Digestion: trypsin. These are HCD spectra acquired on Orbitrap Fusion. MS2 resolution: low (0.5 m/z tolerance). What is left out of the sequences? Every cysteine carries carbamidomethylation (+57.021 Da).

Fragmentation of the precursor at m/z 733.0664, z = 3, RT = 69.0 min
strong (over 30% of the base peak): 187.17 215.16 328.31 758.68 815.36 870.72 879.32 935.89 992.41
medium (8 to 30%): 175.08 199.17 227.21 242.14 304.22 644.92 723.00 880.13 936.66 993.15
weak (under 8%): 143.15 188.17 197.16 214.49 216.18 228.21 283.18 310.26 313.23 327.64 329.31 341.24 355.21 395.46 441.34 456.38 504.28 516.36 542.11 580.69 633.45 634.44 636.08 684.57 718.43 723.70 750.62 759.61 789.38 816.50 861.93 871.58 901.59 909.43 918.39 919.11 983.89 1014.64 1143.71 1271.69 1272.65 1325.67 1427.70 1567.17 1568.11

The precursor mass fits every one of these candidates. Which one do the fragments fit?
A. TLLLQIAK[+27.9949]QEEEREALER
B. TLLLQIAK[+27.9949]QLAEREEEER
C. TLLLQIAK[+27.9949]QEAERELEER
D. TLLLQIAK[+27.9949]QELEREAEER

D, peptide TLLLQIAK[+27.9949]QELEREAEER. Number of matched b and y ions: 15 for A, 14 for B, 15 for C and 20 for D.

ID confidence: 0.90
Matched peaks:
175.08 → y(1)
187.17 → a(2)
197.16 → b(2)-H2O
215.16 → b(2)
304.22 → y(2)
310.26 → b(3)-H2O
328.31 → b(3)
441.34 → b(4)
504.28 → y(4)
633.45 → y(5)
644.92 → y(10)++
723.00 → y(11)++
758.68 → y(12)++
789.38 → y(6)
815.36 → y(13)++
879.32 → y(14)++
918.39 → y(7)
935.89 → y(15)++
992.41 → y(16)++
1427.70 → y(11)-NH3